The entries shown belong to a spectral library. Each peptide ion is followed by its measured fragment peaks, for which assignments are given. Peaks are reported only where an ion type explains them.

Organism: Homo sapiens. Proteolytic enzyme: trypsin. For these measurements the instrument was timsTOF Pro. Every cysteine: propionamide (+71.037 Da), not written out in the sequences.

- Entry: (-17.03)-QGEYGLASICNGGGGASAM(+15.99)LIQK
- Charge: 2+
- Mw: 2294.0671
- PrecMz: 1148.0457
idx,m/z,I(rel),Annotation
1,275.172,93,y2
2,329.181,64,internal GLAS
3,388.260,107,y3
4,461.168,74,b4
5,501.338,76,y4
6,518.188,329,b5
7,603.278,74,a6
8,631.272,999,b6
9,648.368,67,y5
10,655.411,72,y6-CH4SO
11,702.310,813,b7
12,771.331,283,b8-H2O
13,806.448,338,y7
14,884.412,549,b9-H2O
15,991.534,64,y10
16,999.485,93,y20(2+)
17,1105.572,63,y12
18,1139.029,123,prec-H2O(2+)
19,1393.660,378,y14
Match confidence: high

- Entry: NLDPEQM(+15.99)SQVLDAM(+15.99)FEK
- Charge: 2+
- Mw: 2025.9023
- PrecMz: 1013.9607
idx,m/z,I(rel),Annotation
1,211.109,188,b2-NH3
2,355.160,219,internal PEQ
3,423.226,338,y3
4,440.211,112,b4
5,569.258,251,b5
6,570.261,350,y4
7,577.302,61,y5-CH4SO
8,641.293,355,y5
9,697.311,169,b6
10,720.842,118,y12-H2O(2+)
11,729.830,65,y12(2+)
12,756.330,325,y6
13,833.871,73,y14-H2O(2+)
14,842.882,999,y14(2+)
15,844.351,124,b7
16,869.406,382,y7
17,900.397,191,y15(2+)
18,968.483,145,y8
19,1004.963,145,prec-H2O(2+)
20,1005.437,105,prec-NH3(2+)
21,1042.405,80,b9-NH3
22,1096.525,69,y9
23,1158.518,85,b10
24,1183.573,150,y10
25,1386.603,74,b12
Match confidence: high